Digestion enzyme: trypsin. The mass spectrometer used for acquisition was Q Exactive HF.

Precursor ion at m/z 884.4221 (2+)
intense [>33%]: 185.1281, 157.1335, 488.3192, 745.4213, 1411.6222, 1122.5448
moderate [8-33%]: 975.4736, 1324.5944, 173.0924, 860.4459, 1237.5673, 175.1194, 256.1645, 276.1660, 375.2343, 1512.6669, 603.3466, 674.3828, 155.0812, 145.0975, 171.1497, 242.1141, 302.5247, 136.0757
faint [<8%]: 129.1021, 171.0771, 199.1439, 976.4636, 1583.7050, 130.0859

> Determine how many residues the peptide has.
Residues: 17.

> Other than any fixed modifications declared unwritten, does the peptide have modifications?
No, there is none to report.

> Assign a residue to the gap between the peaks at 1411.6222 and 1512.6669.
Taking the difference yields 101.0447, in agreement with threonine (T), residue mass 101.0477.

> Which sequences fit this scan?
1) ALATSSDFDDAADLVTR [high]

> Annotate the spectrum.
185.1281 b2, 157.1335 a2, 488.3192 y4, 745.4213 y7, 1411.6222 y13, 1122.5448 y10, 975.4736 y9, 1324.5944 y12, 173.0924 int. AT, 860.4459 y8, 1237.5673 y11, 175.1194 y1, 256.1645 b3, 276.1660 y2, 375.2343 y3, 1512.6669 y14, 603.3466 y5, 674.3828 y6, 155.0812 int. AT-H2O, 145.0975 int. AT-CO, 1583.7050 y15

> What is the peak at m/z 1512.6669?
Peak m/z 1512.6669 -> y14: the last 14 residues (TSSDFDDAADLVTR), charge 1+.